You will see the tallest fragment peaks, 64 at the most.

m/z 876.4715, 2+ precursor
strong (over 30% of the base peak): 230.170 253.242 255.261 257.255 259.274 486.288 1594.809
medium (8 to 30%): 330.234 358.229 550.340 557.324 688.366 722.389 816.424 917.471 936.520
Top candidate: [TMT6plex]-QQAMQTLGDSSK[TMT6plex]
Conf.: firm, 99%
Formula: C67[13C]8H128N18[15N]2O25S
Precursor error: -0.3 ppm
Intensity explained: 42%
Residues whose order the peaks leave open: G8-D9, S10-K12
Peak annotations:
ion	m/z
tag ion	230.170
a1	330.234
b1	358.229
b2	486.288
y3	550.340
b3	557.324
b4	688.366
y5	722.389
b5	816.424
b6	917.471
y7	936.520

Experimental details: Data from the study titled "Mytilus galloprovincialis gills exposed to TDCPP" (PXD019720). Origin (species): Mytilus galloprovincialis. Enzyme: trypsin. MS/MS acquired on LTQ Orbitrap Elite.